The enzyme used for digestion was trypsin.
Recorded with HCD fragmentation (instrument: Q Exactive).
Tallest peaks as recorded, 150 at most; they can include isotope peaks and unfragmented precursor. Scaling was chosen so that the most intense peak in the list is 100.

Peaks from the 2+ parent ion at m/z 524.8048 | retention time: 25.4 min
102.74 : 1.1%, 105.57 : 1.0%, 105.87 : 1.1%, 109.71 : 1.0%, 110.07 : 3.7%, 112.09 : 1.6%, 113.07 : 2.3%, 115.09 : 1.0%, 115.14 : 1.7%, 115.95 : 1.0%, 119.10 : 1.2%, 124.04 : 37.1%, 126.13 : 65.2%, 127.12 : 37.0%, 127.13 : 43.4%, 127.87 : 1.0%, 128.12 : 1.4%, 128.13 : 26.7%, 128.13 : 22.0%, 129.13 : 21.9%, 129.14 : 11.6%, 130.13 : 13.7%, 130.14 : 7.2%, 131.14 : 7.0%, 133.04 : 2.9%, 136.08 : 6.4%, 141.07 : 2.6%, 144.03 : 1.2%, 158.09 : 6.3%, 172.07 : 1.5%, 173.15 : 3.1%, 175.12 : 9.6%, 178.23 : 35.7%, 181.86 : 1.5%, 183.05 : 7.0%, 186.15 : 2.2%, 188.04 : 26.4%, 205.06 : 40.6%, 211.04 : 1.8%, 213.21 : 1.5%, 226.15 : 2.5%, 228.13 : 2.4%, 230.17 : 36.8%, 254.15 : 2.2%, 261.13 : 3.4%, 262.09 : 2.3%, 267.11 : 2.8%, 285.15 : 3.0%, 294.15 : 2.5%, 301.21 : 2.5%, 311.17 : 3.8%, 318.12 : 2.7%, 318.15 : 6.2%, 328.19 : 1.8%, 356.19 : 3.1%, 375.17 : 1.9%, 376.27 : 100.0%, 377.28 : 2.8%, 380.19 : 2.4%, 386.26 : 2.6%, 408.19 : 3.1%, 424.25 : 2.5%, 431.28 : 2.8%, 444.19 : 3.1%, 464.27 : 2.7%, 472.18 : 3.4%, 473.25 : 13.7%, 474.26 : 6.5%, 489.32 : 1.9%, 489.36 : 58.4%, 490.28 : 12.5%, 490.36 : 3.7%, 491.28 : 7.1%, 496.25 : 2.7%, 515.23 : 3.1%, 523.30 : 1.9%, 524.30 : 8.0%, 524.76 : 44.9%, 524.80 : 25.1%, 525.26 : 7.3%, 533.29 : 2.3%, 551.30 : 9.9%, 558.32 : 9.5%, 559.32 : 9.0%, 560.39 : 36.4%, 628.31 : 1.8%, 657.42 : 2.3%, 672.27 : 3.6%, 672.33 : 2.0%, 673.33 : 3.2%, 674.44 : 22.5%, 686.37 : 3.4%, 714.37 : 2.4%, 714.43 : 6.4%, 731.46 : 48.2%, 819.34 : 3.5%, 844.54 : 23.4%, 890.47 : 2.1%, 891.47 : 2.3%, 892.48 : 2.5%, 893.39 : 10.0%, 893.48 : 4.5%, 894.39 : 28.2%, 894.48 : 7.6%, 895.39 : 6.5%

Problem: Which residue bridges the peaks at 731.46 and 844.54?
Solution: The residue matching the gap of 113.08 is leucine or isoleucine (L/I), residue mass 113.08.

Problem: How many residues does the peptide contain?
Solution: Peptide length = 8 residues.

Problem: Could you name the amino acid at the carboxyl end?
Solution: K, lysine.

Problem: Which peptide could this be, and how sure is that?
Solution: GM[+15.9949]LGNAIK[+229.1629]
Confidence: near certain
Alternatives: none found

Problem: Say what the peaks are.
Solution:
reporter	126.13
reporter	127.12
reporter	127.13
reporter	128.12
reporter	128.13
reporter	128.13
reporter	129.13
reporter	129.14
reporter	130.13
reporter	130.14
reporter	131.14
b2-CH4SO	141.07
int GN	172.07
b2	205.06
cleaved tag	230.17
b3-CH4SO	254.15
int M[+15.9949]L	261.13
int LGN	285.15
b4-CH4SO	311.17
b3	318.15
int LGNA	356.19
b4	375.17
y1	376.27
y1 isotope	377.28
b5-NH3	472.18
y2	489.36
y2 isotope	490.36
b6-CH4SO	496.25
parent²⁺	524.80
y3	560.39
y4-NH3	657.42
b7	673.33
y4	674.44
y5-NH3	714.43
y5	731.46
y6	844.54